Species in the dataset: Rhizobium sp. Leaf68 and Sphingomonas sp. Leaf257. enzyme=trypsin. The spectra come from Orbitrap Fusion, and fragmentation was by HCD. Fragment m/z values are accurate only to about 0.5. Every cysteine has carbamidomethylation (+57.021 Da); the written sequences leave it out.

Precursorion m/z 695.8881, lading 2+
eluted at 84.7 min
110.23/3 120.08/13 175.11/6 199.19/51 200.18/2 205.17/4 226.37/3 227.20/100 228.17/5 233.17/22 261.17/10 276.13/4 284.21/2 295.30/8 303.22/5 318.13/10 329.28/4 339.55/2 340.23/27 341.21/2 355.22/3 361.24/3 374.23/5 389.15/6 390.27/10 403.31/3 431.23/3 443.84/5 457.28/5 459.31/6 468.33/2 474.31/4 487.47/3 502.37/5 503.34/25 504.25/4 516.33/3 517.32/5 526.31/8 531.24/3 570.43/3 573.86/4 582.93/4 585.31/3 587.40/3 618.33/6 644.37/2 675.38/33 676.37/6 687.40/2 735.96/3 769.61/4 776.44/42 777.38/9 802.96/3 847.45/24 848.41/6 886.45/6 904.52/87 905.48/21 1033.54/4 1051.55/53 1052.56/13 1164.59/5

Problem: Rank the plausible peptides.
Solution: LLLFGATGDLSQR
Match probability: 99%
Alternatives: none found

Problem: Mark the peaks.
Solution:
| m/z | ion |
|---|---|
| 120.08 | Imm-F |
| 175.11 | y1 |
| 199.19 | a2 |
| 227.20 | b2 |
| 303.22 | y2 |
| 340.23 | b3 |
| 390.27 | y3 |
| 459.31 | a4 |
| 487.47 | b4 |
| 503.34 | y4 |
| 504.25 | y4 isotope |
| 516.33 | a5 |
| 526.31 | b5-H2O or y10^2+ |
| 582.93 | y11^2+ |
| 587.40 | a6 |
| 618.33 | y5 |
| 675.38 | y6 |
| 676.37 | y6 isotope |
| 776.44 | y7 |
| 777.38 | y7 isotope |
| 847.45 | y8 |
| 848.41 | y8 isotope |
| 886.45 | y9-H2O |
| 904.52 | y9 |
| 905.48 | y9 isotope |
| 1033.54 | y10-H2O |
| 1051.55 | y10 |
| 1052.56 | y10 isotope |
| 1164.59 | y11 |

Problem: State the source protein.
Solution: Glucose-6-phosphate 1-dehydrogenase (zwf, A0A7W7K1W4, Sphingomonas kyeonggiensis), residues 8 to 20 (not unique: other genes encoding it, 1).

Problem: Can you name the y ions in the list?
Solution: y1, y2, y3, y4, y5, y6, y7, y8, y9, y10 and y11.

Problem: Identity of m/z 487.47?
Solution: Ion b4 is the peak at m/z 487.47: the first 4 residues (LLLF), charge 1+.

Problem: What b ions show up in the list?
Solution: b2, b3 and b4.